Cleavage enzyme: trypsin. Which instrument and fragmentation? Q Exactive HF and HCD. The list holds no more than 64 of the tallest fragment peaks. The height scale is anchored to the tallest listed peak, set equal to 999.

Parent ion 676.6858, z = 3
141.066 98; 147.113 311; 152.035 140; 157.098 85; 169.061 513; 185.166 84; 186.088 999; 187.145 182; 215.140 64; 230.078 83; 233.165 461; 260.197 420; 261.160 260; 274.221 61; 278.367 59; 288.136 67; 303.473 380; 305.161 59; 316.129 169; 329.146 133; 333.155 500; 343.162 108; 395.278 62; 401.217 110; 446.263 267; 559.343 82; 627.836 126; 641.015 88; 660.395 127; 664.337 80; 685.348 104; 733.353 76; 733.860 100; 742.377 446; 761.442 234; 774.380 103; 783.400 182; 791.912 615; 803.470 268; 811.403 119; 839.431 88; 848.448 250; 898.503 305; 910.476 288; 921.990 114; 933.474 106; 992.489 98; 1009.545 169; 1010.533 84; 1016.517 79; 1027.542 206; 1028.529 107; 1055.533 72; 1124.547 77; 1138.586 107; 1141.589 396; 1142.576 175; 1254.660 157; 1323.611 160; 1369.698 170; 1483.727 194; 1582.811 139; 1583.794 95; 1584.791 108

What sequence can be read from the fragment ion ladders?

The precursor m/z of 676.6858 at charge 3+ translates to a neutral mass of 2027.036 Da.

y ions, from the C-terminus, starting at water plus a proton (19.018):
y1 147.113: +128.095 = K
y2 260.197: +113.084 = L/I
y ion 446.263: +186.066 = a mass that would fit W, or A + D, or E + G
y ion 559.343: +113.080 = L/I
y ion 660.395: +101.052 = T
y ion 761.442: +101.047 = T
y ion 898.503: +137.061 = H
y ion 1027.542: +129.039 = E
y ion 1141.589: +114.047 = N
y ion 1254.660: +113.071 = L/I
y ion 1369.698: +115.038 = D
y ion 1483.727: +114.029 = N
From the final y ion to the full peptide (MH+): 544.32 = a gap (residues unknown)

Start at 1.007 (a proton) and follow the b series from the N-terminus:
b2 186.088: +185.081 = a mass that would fit A + N, or G + Q
b3 333.155: +147.067 = F
b ion 774.380: +441.225 = a gap (residues unknown)

Across the two ladders, b 333.155 to the complement of y 1483.727: 212.17 = a mass that would fit L/I + V

What the steps support is [185.081]F[212.17]NDLNEHTTL[186.066]LK; they leave the rest open. Read L as L or I.

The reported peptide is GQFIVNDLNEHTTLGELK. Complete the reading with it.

- GQ: calculated 185.080, observed 185.081
- IV: calculated 212.152, observed 212.17
- GE: calculated 186.064, observed 186.066
Peptide mass: 2027.032 Da (calculated).

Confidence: 99%
Fragment ions: 147.113 = y1 | 260.197 = y2 | 446.263 = y4 | 559.343 = y5 | 660.395 = y6 | 761.442 = y7 | 898.503 = y8 | 1027.542 = y9 | 1141.589 = y10 | 1254.660 = y11 | 627.836 = y11^2+ | 1369.698 = y12 | 685.348 = y12^2+ | 1483.727 = y13 | 742.377 = y13^2+ | 848.448 = y15^2+ | 921.990 = y16^2+ | 186.088 = b2 | 333.155 = b3 | 774.380 = b7 | 1582.811 = b14 | 791.912 = b14^2+ | 1009.545 = y9-H2O | 1010.533 = y9-NH3 | 1124.547 = y10-NH3 | 733.860 = y13-NH3^2+ | 783.400 = y14-NH3^2+ | 839.431 = y15-H2O^2+ | 169.061 = b2-NH3 | 316.129 = b3-NH3 | 811.403 = b15-H2O^2+ | 305.161 = a3 | 187.145 = TL-CO internal | 215.140 = TL internal | 230.078 = ND internal | 233.165 = FI-CO internal | 261.160 = FI internal | 329.146 = VND internal | 343.162 = NDL internal